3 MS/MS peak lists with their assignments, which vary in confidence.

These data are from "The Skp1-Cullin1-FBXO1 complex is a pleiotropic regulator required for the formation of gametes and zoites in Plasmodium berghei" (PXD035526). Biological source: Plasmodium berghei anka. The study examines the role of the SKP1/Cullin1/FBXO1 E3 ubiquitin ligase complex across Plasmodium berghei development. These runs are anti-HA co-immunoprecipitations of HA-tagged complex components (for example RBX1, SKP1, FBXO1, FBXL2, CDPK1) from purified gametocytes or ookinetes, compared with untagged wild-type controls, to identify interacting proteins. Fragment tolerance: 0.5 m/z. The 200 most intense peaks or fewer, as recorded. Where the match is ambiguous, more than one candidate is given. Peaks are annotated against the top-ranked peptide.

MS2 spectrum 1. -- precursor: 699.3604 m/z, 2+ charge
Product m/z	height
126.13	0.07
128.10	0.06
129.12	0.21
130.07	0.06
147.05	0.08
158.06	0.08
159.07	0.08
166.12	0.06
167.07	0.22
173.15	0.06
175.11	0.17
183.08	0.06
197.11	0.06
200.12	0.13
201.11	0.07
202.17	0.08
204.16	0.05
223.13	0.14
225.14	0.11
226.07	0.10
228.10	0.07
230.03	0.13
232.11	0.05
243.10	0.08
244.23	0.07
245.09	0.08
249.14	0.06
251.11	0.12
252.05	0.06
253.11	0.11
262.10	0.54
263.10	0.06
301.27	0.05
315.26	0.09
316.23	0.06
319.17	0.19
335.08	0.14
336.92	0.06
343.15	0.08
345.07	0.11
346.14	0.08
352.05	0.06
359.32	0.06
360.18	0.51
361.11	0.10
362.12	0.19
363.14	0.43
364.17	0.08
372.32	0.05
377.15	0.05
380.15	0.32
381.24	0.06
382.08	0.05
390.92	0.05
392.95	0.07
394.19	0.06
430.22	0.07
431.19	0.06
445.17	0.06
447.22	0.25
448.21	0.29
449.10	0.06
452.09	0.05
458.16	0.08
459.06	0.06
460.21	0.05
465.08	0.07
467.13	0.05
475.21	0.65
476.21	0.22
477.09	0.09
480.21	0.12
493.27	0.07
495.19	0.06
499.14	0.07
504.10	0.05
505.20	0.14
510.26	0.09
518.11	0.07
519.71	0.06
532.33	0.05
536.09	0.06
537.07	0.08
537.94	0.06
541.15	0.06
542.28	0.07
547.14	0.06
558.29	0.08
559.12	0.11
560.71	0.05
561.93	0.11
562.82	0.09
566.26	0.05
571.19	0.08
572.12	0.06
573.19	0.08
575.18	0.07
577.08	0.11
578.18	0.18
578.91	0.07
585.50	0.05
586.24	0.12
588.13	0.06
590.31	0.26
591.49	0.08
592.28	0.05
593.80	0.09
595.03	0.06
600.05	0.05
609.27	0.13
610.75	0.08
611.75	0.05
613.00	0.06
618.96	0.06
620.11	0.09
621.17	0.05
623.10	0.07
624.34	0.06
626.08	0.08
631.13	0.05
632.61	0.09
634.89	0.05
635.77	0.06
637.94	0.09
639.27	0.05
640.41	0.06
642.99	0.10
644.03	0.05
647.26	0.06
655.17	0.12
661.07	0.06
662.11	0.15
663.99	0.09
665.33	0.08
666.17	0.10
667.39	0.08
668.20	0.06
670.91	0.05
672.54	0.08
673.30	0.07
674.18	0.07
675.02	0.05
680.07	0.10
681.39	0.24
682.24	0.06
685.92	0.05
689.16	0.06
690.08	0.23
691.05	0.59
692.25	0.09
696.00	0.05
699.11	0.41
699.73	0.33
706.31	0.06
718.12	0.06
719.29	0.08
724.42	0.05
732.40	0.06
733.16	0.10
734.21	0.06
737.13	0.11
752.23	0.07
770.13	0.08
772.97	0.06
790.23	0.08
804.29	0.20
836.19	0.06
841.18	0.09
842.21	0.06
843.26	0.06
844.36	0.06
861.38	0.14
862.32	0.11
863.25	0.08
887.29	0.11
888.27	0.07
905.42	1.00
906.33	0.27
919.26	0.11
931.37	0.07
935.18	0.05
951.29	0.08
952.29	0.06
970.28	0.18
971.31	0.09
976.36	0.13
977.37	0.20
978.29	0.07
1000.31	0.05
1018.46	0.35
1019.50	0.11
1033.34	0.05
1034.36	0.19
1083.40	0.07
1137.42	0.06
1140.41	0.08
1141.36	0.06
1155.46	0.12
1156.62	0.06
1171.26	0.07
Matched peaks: 158.06 is y1-NH3; 175.11 is y1; 225.14 is b2-H2O; 232.11 is y2; 243.10 is b2; 343.15 is y3-NH3; 360.18 is y3; 361.11 is y3+i; 362.12 is b3-H2O; 363.14 is b3-NH3; 364.17 is b3-NH3+i; 380.15 is b3; 381.24 is b3+i; 458.16 is y4-NH3; 475.21 is y4; 493.27 is b4; 566.26 is a5; 573.19 is y5-NH3; 590.31 is y5; 591.49 is y5+i; 804.29 is y7; 905.42 is y8; 906.33 is y8+i; 1018.46 is y9; 1019.50 is y9+i; 1155.46 is y10; 1156.62 is y10+i
Candidate peptides:
1. QNHITITN[+0.9840]DKGR - 0.99
Theoretical neutral mass: 1396.7059 Da

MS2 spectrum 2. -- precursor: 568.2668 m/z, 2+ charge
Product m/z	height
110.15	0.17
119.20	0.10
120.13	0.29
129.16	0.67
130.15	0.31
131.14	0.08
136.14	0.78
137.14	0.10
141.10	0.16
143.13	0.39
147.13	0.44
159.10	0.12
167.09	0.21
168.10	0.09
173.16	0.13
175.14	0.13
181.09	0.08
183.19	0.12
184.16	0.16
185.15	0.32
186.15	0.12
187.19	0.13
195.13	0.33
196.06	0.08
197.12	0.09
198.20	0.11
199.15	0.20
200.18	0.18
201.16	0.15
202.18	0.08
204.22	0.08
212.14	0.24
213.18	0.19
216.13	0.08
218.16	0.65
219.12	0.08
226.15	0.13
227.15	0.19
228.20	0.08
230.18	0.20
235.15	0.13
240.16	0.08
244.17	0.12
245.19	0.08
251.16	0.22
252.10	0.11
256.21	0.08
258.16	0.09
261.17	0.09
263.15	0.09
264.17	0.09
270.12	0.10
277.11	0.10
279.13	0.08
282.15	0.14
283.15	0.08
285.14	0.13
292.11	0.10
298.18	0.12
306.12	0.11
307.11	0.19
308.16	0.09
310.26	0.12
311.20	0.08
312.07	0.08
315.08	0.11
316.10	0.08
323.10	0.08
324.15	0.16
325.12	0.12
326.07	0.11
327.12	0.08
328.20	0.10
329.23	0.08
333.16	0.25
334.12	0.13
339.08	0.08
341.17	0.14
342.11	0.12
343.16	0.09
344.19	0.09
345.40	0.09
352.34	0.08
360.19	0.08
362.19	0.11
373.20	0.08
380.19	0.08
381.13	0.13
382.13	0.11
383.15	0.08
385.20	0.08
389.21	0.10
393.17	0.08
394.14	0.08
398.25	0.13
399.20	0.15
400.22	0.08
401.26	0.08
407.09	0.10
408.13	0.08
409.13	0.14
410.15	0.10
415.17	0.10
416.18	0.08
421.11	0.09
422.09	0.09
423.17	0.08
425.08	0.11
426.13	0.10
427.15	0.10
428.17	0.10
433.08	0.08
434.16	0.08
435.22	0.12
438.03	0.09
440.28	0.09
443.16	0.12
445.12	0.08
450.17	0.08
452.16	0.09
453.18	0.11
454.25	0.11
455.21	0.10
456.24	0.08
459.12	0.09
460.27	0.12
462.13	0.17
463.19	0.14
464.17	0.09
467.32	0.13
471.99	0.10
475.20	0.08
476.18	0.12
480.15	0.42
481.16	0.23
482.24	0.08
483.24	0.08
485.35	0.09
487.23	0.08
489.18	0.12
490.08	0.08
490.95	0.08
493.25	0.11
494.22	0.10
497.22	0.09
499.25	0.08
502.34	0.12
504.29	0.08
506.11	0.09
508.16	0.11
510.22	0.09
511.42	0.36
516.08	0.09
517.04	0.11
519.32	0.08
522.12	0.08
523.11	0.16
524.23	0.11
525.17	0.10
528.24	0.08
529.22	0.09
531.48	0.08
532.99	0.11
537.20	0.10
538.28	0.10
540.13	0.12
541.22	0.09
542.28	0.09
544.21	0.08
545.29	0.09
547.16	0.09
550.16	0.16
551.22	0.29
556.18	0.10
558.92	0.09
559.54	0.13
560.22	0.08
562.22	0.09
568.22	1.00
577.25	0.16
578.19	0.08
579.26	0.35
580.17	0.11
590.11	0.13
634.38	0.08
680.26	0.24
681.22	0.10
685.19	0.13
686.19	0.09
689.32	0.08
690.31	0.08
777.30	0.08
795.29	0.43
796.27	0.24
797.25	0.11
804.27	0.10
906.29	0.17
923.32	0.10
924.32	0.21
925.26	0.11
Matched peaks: 120.13 is imm F; 129.16 is y1-H2O; 147.13 is y1; 184.16 is a2; 195.13 is b2-NH3; 212.14 is b2; 218.16 is y2; 323.10 is b3-H2O; 333.16 is y3; 341.17 is b3; 480.15 is y4; 511.42 is y9^2; 579.26 is y5; 580.17 is y5+i; 680.26 is y6; 681.22 is y6+i; 795.29 is y7; 796.27 is y7+i; 924.32 is y8; 925.26 is y8+i
Candidate peptides:
1. NPEN[+0.9840]TVFDAK - 0.98
Theoretical neutral mass: 1134.5193 Da

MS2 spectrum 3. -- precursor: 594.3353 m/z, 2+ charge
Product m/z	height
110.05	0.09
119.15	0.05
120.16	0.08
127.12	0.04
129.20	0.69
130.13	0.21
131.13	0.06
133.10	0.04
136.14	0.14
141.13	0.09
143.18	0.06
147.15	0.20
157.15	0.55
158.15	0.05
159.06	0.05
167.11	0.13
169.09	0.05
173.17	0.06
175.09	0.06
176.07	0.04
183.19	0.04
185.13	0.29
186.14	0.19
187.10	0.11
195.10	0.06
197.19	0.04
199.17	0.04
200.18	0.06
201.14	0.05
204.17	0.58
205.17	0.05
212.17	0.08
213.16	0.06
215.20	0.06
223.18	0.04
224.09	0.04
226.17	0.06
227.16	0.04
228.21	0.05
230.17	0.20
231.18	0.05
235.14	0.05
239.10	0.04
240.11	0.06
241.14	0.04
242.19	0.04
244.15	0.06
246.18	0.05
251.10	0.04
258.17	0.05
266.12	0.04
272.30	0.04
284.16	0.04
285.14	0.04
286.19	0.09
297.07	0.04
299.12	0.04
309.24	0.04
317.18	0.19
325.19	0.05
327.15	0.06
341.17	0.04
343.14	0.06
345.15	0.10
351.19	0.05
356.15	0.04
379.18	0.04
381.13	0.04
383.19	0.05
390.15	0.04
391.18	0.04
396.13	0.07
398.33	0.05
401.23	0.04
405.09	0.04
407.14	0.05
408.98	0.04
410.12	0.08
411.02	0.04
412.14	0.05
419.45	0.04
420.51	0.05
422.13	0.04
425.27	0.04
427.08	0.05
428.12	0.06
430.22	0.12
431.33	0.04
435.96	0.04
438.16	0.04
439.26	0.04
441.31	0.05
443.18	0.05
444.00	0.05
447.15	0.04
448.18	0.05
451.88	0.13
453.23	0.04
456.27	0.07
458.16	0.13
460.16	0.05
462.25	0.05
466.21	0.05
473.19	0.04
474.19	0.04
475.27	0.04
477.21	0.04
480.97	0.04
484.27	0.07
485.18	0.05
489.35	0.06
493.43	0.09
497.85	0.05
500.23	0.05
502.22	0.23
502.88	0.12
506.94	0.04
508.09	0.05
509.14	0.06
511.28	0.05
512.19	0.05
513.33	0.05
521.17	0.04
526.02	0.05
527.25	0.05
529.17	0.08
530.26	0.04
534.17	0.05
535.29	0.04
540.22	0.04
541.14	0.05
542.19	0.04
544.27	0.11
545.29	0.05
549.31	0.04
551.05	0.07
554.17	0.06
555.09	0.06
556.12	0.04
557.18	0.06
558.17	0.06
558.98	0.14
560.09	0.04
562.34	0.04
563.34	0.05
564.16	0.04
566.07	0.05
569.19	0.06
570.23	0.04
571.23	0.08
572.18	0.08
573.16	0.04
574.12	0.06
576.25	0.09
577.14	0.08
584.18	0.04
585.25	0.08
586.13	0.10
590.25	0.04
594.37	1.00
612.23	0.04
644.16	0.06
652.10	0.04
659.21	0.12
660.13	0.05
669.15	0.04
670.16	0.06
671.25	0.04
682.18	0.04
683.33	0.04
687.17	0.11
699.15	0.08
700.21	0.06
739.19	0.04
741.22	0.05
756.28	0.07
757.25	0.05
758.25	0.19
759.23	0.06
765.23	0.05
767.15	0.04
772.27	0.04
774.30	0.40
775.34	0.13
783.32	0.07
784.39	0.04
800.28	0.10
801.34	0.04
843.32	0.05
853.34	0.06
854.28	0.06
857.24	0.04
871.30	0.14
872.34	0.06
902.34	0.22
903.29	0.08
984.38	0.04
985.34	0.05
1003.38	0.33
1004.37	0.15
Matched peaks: 129.20 is y1-H2O; 147.15 is y1; 157.15 is a2; 167.11 is b2-H2O; 185.13 is b2; 204.17 is y2; 286.19 is b3; 317.18 is y3; 396.13 is b4-H2O; 430.22 is y4; 431.33 is y4+i; 451.88 is y8^2; 502.22 is y9^2; 529.17 is b5; 544.27 is y5; 545.29 is y5+i; 558.98 is y10^2; 585.25 is prec-H2O^2; 644.16 is b6; 659.21 is y6; 660.13 is y6+i; 758.25 is b7; 759.23 is b7+i; 774.30 is y7; 775.34 is y7+i; 853.34 is b8-H2O; 854.28 is b8-NH3; 871.30 is b8; 872.34 is b8+i; 902.34 is y8; 903.29 is y8+i; 984.38 is b9; 1003.38 is y9; 1004.37 is y9+i
Candidate peptides:
1. ALTKDN[+0.9840]NLLGK - 0.80
2. ALTKDNN[+0.9840]LLGK - 0.20
These differ only in where the modification sits.